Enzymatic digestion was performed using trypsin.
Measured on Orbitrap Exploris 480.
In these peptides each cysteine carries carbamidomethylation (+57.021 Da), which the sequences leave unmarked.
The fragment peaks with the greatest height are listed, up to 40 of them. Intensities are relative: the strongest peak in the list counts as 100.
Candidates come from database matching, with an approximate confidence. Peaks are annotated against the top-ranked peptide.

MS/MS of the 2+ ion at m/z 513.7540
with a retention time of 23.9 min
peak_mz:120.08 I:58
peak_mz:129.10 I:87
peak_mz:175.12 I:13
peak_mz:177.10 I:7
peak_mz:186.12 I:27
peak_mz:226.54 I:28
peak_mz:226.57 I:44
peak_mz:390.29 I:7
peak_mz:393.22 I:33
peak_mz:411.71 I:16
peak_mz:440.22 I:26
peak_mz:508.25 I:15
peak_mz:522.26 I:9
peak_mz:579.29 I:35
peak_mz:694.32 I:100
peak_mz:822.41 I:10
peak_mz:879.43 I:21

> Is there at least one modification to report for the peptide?
No, nothing to report.

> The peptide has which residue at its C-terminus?
Arginine, symbol R.

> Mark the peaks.
y1 = 175.12, y3 = 393.22, y4 = 508.25, y5 = 579.29, y6 = 694.32, y7 = 822.41, y7(2+) = 411.71, y8 = 879.43, y8(2+) = 440.22, a2 = 177.10, int. GK = 186.12, imm. F = 120.08

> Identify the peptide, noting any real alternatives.
FGKDADAFR - almost certain

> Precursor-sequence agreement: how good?
The deviation from the calculated m/z of 513.7538 is +0.4 ppm.

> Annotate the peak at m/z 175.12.
The ion observed at m/z 175.12 is y1. It represents the last residue (R), charge 1+.

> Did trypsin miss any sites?
Yes: after K3 (1 in all).

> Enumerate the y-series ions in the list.
y1, y3, y4, y5, y6, y7 and y8.